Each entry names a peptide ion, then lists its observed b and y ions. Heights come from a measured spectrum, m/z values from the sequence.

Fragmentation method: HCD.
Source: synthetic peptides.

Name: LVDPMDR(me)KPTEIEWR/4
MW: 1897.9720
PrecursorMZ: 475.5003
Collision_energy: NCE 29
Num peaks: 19
175.1190 2 y(1)
213.1598 7 b(2)
361.1983 10 y(2)
465.7376 5 y(7)++
490.2408 5 y(3)
492.2539 2 y(11)+++
524.6048 100 y(12)+++
556.2800 2 b(5)
562.9471 52 y(13)+++
595.9699 13 y(14)+++
603.3250 6 y(4)
614.8435 6 y(9)++
672.3569 8 y(10)++
732.3675 4 y(5)
737.8772 13 y(11)++
786.4036 26 y(12)++
833.4152 3 y(6)
843.9171 5 y(13)++
930.4680 3 y(7)

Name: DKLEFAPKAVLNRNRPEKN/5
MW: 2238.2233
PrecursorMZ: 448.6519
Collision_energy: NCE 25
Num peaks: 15
133.0608 6 y(1)
244.1292 13 b(2)
357.2133 6 b(3)
437.5811 19 y(11)+++
480.2794 13 y(12)+++
486.2558 16 b(4)
512.6304 100 y(13)+++
536.3094 13 y(14)+++
585.3322 45 y(15)+++
628.3464 29 y(16)+++
633.3243 19 b(5)
655.8680 13 y(11)++
704.3614 6 b(6)
719.9155 6 y(12)++
768.4419 3 y(13)++

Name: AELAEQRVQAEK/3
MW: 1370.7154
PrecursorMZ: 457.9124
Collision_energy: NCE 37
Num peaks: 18
147.1128 52 y(1)
201.0870 100 b(2)
276.1554 16 y(2)
314.1711 9 b(3)
347.1925 22 y(3)
429.7432 25 y(7)++
475.2511 6 y(4)
494.2645 19 y(8)++
529.7831 52 y(9)++
574.3195 6 y(5)
586.3251 33 y(10)++
650.8464 5 y(11)++
730.4206 11 y(6)
858.4792 20 y(7)
897.4789 3 b(8)
987.5218 25 y(8)
1025.5375 17 b(9)
1058.5588 25 y(9)

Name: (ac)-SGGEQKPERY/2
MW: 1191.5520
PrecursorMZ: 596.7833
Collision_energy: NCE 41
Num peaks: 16
182.0812 2 y(1)
187.0713 18 b(2)
244.0928 46 b(3)
338.1823 18 y(2)
346.6899 2 y(5)++
373.1354 6 b(4)
467.2249 4 y(3)
503.7513 2 y(8)++
506.2463 1 b(9)++
532.2620 3 y(9)++
564.2776 100 y(4)
692.3726 25 y(5)
820.4312 16 y(6)
949.4738 4 y(7)
1006.4952 3 y(8)
1063.5167 5 y(9)

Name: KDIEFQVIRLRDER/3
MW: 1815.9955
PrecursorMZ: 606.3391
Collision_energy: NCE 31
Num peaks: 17
175.1190 97 y(1)
244.1292 24 b(2)
304.1616 8 y(2)
357.2133 13 b(3)
422.7410 2 y(6)++
479.2831 4 y(7)++
486.2558 6 b(4)
528.8173 4 y(8)++
592.8466 14 y(9)++
621.8639 2 b(10)++
633.3243 3 b(5)
666.3807 37 y(10)++
730.9020 50 y(11)++
757.4279 8 b(12)++
787.4441 63 y(12)++
821.9492 20 b(13)++
844.9576 100 y(13)++

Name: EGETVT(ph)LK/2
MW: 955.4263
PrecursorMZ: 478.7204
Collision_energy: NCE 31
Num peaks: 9
147.1128 99 y(1)
187.0713 58 b(2)
260.1969 82 y(2)
316.1139 8 b(3)
321.1671 17 y(5)++
441.2109 85 y(3)
540.2793 36 y(4)
641.3270 100 y(5)
827.3911 18 y(7)